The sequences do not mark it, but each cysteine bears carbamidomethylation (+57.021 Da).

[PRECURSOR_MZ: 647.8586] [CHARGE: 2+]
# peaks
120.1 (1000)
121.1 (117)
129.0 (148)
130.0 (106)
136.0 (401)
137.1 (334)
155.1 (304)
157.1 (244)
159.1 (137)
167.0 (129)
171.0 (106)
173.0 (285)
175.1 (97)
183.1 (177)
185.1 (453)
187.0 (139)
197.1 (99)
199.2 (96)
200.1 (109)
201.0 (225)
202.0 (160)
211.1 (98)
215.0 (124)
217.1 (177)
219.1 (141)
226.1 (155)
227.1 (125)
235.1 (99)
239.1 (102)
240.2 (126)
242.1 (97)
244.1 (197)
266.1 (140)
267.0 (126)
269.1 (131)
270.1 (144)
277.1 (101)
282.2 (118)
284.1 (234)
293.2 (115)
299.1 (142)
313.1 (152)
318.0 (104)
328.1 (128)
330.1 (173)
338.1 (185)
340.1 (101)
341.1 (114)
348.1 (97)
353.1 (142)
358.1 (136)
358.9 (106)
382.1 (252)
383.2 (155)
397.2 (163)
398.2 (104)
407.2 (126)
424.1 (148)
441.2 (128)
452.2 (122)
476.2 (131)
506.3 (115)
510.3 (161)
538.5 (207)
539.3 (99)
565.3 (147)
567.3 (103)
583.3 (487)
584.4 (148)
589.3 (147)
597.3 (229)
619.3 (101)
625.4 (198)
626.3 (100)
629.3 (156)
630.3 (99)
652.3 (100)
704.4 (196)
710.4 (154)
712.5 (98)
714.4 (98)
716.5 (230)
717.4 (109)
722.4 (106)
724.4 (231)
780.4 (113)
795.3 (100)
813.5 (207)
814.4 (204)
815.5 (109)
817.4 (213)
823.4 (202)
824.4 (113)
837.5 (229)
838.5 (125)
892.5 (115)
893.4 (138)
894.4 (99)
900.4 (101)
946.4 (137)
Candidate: none found

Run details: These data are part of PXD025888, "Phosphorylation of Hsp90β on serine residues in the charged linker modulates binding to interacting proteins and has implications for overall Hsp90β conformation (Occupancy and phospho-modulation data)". Organism: Homo sapiens. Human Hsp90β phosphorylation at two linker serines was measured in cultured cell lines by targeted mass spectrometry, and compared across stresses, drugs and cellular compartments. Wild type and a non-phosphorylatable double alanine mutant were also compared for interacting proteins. Instrument for these spectra: Orbitrap Fusion. Fragments were measured at unit resolution, so match them within 0.5 m/z.